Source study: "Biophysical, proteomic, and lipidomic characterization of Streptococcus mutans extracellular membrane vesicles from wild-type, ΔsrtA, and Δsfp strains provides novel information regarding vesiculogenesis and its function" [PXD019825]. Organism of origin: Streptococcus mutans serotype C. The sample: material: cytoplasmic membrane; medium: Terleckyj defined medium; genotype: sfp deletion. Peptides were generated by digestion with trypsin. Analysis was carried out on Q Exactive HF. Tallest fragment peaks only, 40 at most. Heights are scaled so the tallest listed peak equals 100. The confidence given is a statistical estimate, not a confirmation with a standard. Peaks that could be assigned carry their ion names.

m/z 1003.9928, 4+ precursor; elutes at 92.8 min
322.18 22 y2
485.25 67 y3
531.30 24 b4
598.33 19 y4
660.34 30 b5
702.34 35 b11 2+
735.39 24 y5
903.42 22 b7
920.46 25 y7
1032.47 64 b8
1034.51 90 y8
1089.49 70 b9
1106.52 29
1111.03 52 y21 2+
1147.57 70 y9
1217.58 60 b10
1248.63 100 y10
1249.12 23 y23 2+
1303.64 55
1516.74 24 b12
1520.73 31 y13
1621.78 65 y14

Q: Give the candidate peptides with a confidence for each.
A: {"NRFIENEEGKWLYLGEDGAAVTGSQTINGQHLYFR": "99%"}

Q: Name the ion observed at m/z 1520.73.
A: The signal at m/z 1520.73 corresponds to y13, namely the last 13 residues (GSQTINGQHLYFR), charge 1+.

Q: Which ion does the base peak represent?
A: The ion y10 accounts for m/z 1248.63: the last 10 residues (TINGQHLYFR), charge 1+.